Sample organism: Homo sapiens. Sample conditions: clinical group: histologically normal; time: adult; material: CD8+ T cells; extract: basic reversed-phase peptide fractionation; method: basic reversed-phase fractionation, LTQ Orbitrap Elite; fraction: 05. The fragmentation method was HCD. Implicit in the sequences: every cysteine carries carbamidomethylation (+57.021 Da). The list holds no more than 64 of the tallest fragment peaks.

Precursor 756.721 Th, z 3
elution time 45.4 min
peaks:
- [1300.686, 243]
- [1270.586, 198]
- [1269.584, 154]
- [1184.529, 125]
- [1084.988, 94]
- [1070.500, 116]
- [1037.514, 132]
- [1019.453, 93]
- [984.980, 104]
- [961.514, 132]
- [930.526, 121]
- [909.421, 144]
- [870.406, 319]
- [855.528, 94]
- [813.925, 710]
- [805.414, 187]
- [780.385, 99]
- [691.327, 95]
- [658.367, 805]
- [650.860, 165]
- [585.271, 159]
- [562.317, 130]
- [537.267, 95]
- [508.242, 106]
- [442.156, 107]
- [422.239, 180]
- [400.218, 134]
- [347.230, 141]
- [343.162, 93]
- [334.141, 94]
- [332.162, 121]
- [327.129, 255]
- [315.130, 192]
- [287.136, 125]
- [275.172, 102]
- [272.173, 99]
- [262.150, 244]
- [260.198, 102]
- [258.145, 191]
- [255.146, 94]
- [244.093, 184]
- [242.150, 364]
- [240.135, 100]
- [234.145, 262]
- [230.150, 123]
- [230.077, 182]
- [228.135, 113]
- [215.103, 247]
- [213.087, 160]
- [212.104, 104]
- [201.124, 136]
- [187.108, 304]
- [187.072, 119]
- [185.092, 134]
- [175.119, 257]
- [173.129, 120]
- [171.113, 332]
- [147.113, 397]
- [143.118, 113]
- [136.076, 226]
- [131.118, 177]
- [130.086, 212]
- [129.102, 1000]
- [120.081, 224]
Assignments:
- y(1)-H2O, 129.102
- y(1)-NH3, 130.086
- a(2), 143.118
- y(1), 147.113
- b(2), 171.113
- int. GAV, 228.135
- y(2), 234.145
- int. GEG, 244.093
- int. ANT, 287.136
- int. GEGA, 315.130
- int. DPN, 327.129
- int. GAVD, 343.162
- y(3), 347.230
- int. ANTL, 400.218
- int. DPND, 442.156
- y(5), 562.317
- y(12)++, 650.860
- y(15)-NH3++, 805.414
- y(15)++, 813.925
Sequences that fit:
  LGEGAVDPNDPNKANTLSQLSK (90%)
PTMs: none
Calculated mass: 2267.1394 Da
Protein: Ras GTPase-activating-like protein IQGAP2 (IQGAP2, Q13576)
Location: 1254-1275
Protein's organism: Homo sapiens
Measured neutral mass: 2267.141 Da